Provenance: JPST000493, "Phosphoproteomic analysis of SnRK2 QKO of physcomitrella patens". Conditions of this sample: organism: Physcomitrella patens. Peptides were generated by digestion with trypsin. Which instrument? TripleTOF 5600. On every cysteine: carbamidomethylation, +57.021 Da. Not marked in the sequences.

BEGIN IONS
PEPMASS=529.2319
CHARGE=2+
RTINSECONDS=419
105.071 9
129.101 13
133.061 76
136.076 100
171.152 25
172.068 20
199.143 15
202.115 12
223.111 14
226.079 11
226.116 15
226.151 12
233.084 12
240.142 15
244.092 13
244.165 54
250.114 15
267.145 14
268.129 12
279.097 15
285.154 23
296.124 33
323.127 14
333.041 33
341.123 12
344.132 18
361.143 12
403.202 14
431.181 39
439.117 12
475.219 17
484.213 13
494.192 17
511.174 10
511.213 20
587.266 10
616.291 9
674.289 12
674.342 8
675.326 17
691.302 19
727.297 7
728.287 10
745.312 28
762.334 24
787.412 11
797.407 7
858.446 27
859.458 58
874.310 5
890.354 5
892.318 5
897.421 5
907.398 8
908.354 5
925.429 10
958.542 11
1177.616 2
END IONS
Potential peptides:
- NGLENYAYN [very high]
Chemical formula: C46H64N12O17; Calculated mass: 1056.4512 Da; Precursor mass error: -1.9 ppm; Matched intensity: 38%; Cleavages seen: 5 of 8; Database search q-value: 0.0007; Neutral mass: 1056.449 Da; Specificity: one end was not made by the enzyme
Assigned peaks: y1 +N at 133.06; y2 +Y at 296.12; b2 +NG at 172.07; b3 +L at 285.15; b6 +ENY at 691.30; b7 +A at 762.33; y2-NH3 at 279.10; b3-H2O at 267.15; b3-NH3 at 268.13; b5-NH3 at 511.21; b6-NH3 at 674.29; b7-NH3 at 745.31; b8-H2O at 907.40; imm Y at 136.08